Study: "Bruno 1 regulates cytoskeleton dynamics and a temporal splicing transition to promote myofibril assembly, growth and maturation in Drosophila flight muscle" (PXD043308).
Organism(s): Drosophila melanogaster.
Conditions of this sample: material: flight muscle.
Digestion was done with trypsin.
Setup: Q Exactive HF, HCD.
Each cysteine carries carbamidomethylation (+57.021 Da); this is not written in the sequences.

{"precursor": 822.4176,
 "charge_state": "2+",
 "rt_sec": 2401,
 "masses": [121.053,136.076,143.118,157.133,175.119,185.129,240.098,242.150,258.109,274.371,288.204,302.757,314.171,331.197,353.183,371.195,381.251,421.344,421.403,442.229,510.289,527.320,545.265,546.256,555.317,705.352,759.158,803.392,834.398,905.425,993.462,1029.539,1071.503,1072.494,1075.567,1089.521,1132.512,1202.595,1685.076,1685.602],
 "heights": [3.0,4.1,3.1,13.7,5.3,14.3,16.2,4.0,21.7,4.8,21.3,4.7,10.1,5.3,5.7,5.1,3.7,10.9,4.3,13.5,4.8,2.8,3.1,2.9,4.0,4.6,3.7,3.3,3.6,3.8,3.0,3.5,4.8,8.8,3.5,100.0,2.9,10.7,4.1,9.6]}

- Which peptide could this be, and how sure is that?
  ALEQLPSAENQQTSK (0.99)

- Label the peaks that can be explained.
  y10: 1089.52
int. EQ: 258.11
int. EQ-H2O: 240.10
b2: 185.13
a2: 157.13
b4: 442.23
y11: 1202.60
b3: 314.17
y10-NH3: 1072.49
int. LEQ-H2O: 353.18
int. LEQ: 371.20
y10-H2O: 1071.50
y6: 705.35
b5: 555.32
int. QL: 242.15
y8: 905.43
y7: 834.40
y10^2+: 545.27
a5: 527.32

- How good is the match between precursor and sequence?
  +2.7 ppm, based on a calculated m/z of 822.4154.